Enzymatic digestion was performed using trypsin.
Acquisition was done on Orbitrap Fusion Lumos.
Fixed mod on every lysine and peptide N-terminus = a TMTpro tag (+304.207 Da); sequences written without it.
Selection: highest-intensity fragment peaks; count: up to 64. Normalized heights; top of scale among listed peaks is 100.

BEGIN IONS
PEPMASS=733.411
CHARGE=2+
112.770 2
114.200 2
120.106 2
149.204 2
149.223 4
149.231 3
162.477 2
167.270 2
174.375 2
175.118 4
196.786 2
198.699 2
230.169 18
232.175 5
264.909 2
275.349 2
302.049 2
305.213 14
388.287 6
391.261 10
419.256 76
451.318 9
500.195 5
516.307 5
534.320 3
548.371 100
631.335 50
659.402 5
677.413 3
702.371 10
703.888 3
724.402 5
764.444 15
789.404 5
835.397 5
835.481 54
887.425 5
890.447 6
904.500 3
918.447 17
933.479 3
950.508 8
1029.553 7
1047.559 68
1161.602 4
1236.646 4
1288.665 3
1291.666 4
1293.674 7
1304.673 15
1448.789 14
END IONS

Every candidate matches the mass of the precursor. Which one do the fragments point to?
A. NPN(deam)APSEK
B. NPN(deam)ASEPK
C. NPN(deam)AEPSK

The answer is B. The b and y ion matches total 9 for A, 13 for B and 9 for C.

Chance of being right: 99%
Interpreted peaks:
305.21  intact tag
391.26  a1
419.26  b1
451.32  y1
500.20  internal PN(deam)ASE
516.31  b2
548.37  y2
631.34  b3
659.40  y3-H2O
677.41  y3
702.37  b4
724.40  prec-H2O 2+
764.44  y4
789.40  b5
835.48  y5
890.45  a6
918.45  b6
933.48  y6-NH3
950.51  y6
1029.55  y7-H2O
1047.56  y7